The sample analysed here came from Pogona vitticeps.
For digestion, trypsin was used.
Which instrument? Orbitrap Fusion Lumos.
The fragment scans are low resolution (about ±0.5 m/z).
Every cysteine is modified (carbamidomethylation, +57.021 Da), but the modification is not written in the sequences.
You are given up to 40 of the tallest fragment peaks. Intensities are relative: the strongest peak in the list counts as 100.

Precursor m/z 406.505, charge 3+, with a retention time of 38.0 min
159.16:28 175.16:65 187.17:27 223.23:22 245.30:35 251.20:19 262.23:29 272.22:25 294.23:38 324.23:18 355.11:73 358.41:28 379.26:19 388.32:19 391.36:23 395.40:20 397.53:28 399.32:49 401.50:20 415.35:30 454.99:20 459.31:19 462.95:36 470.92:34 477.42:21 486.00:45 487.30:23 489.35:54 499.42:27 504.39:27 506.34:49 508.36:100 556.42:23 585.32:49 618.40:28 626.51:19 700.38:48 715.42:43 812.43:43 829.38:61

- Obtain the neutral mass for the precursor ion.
  1216.493 Da, i.e. (m/z − 1.00728) × 3.

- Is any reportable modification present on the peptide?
  No, nothing to report.

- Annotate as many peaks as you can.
  175.16 is y1+ +R, 262.23 is y2+ +S, 399.32 is y3+ +H, 585.32 is y4+ +W, 700.38 is y5+ +D, 829.38 is y6+ +E, 415.35 is y6++, 508.36 is y8++ +GE, 499.42 is y8-H2O++, 159.16 is imm W

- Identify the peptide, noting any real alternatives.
  AMGEEDWHSR
Assignment confidence: very strong

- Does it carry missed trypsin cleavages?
  There are none.

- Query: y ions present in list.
  y1, y2, y3, y4, y5, y6 and y8.